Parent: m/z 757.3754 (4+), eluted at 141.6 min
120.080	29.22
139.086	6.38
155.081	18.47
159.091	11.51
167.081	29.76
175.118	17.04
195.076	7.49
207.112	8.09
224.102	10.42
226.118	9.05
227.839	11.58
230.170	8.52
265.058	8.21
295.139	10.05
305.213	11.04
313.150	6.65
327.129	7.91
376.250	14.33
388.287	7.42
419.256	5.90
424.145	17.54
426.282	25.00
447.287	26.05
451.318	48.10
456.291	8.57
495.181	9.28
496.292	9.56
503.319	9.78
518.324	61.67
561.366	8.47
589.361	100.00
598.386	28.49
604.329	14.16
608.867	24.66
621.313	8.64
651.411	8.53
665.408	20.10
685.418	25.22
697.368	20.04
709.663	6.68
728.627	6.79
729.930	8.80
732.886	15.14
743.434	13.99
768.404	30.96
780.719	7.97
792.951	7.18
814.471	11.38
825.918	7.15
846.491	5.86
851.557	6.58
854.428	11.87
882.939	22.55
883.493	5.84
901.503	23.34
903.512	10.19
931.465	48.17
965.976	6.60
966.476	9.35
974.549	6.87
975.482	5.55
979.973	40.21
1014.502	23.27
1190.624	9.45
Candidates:
#1 [+304.2071]-AAAAPGASPS[+79.9663]PGGDAAWSEAGPGPRPLAR, 99%
Elemental formula: C122[13C]7H202N37[15N]2O43P
Calculated monoisotopic mass: 3025.4732 Da
Mass error: -0.2 ppm
Intensity explained: 59%
Cleavages seen: 18 of 28
From protein: DNA mismatch repair protein Msh6 (MSH6, P52701)
Location: 34-62
Measured neutral mass: 3025.472 Da
Annotation: 175.118: y1 | 456.291: y4 | 496.292: y10^2 | 604.329: y12^2 | 697.368: y13^2 | 732.886: y14^2 | 768.404: y15^2 | 825.918: y16^2 | 854.428: y17^2 | 882.939: y18^2 | 931.465: y19^2 | 621.313: y19^3 | 376.250: b1 | 447.287: b2 | 518.324: b3 | 589.361: b4 | 743.434: b6 | 814.471: b7 | 901.503: b8 | 846.491: y8-17 | 903.512: y9-17 | 974.549: y10-17 | 1190.624: y12-17 | 965.976: y20-98^2 | 1014.502: y21-98^2 | 883.493: b8-18 | 561.366: a4 | 155.081: int(PG) | 226.118: int(APG) | 265.058: int(PS[+79.9663]) | 313.150: int(PGAS) | 327.129: int(PGGD) | 159.091: Imm-W | 305.213: tag ion | 966.476: y20-98^2 M+1

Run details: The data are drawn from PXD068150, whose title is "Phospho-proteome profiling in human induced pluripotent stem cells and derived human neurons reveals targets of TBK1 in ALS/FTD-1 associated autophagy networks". The biological source of the sample is Homo sapiens. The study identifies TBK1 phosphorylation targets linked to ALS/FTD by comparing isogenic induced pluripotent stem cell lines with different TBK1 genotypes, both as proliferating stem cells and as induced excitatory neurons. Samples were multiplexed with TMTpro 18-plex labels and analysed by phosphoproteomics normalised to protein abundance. Recorded for this sample: method: TMTpro 18-plex, Orbitrap HCD MS2. Enzyme used for proteolysis: trypsin. Spectra were acquired by HCD fragmentation.